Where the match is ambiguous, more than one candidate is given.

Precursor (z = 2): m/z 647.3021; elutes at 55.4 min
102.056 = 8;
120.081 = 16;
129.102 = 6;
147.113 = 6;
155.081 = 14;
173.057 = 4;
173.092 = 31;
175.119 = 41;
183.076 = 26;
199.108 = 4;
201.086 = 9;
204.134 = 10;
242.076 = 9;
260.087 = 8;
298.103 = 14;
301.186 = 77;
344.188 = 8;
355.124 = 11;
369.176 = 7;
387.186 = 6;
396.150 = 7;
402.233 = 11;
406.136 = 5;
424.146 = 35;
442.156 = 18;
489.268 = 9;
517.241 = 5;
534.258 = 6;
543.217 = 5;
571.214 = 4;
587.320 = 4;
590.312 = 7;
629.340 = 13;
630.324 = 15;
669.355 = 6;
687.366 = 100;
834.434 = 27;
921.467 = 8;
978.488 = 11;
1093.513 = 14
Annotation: [(147.113, "y1 +K"), (204.134, "y2 +G"), (301.186, "y3 +P"), (402.233, "y4 +T"), (489.268, "y5 +S"), (590.312, "y6 +T"), (687.366, "y7 +P"), (344.188, "y7++"), (834.434, "y8 +F"), (921.467, "y9 +S"), (978.488, "y10 +G"), (1093.513, "y11 +D"), (201.086, "b2 +EA"), (129.102, "y1-H2O"), (669.355, "y7-H2O"), (183.076, "b2-H2O"), (298.103, "b3-H2O"), (355.124, "b4-H2O"), (442.156, "b5-H2O"), (102.056, "a1"), (173.092, "a2"), (155.081, "int. PG"), (173.057, "int. DG"), (199.108, "int. PT"), (242.076, "int. DGS-H2O"), (260.087, "int. DGS"), (387.186, "int. PTST"), (120.081, "F immonium")]
Possible sequences:
- EADGSFPTSTPGK (0.99)
PTMs: none
Monoisotopic mass: 1292.5885 Da
Mass error: +0.9 ppm
Matched intensity: 76%
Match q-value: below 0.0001
Observed mass: 1292.590 Da
Order taken from the database: E1-A2

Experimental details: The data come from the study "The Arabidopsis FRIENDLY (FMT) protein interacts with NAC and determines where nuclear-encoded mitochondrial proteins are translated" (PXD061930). Sample organism: Arabidopsis thaliana. Sample conditions: material: seedlings; time: 8 days growth, 6 h biotin labelling; medium: liquid medium; extract: streptavidin-purified biotinylated proteins, on-bead trypsin digest. The peptides result from digestion with trypsin. The experiment used Q Exactive Plus as its mass spectrometer.